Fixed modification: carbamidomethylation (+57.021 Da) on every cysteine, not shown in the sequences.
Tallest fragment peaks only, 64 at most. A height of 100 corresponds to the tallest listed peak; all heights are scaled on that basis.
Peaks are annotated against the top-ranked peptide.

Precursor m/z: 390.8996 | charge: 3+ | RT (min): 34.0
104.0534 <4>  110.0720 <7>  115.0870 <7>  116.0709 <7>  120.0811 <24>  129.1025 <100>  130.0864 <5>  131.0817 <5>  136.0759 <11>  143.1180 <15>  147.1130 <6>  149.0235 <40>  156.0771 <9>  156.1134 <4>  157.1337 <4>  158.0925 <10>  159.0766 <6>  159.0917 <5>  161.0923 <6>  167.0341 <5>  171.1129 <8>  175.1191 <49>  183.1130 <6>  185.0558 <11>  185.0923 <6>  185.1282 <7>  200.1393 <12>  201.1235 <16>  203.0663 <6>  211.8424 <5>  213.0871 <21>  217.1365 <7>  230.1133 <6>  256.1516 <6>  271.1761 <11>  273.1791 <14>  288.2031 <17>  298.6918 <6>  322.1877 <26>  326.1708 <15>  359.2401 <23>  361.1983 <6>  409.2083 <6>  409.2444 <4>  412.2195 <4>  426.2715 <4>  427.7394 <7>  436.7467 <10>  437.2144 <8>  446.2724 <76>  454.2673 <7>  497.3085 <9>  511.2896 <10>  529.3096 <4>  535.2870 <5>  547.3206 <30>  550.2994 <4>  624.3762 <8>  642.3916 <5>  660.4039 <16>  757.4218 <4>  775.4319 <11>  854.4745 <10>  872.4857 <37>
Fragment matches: 175.12 y1 +R | 288.20 y2 +L | 359.24 y3 +A | 446.27 y4 +S | 547.32 y5 +T | 660.40 y6 +L | 775.43 y7 +D | 872.49 y8 +P | 436.75 y8++ | 171.11 b2 +VA | 511.29 b5 +KPD | 624.38 b6 +L | 158.09 y1-NH3 | 271.18 y2-NH3 | 529.31 y5-H2O | 642.39 y6-H2O | 757.42 y7-H2O | 854.47 y8-H2O | 427.74 y8-H2O++ | 143.12 a2 | 131.08 internal SA-CO | 157.13 internal AL-CO | 159.08 internal SA | 185.09 internal PD-CO | 185.13 internal AL | 200.14 internal AK | 213.09 internal PD | 326.17 internal PDL | 412.22 internal AKPD | 454.27 internal KPDL
Leading candidate: VAKPDLTSALR (99%)
PTMs: none; Theoretical neutral mass: 1169.6768 Da; Explained intensity: 53%; Bonds covered: 9 of 10; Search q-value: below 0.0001; Protein: Alpha-internexin (INA, Q16352); Organism: Homo sapiens; Residues the ladder does not order: V1-A2

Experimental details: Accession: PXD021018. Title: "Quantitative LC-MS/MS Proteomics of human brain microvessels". In terms of species, the sample is from Homo sapiens. The sample: material: brain microvessels; extract: tryptic peptides (FASP). Digest: trypsin. Mass spectrometer Q Exactive HF, fragmentation HCD.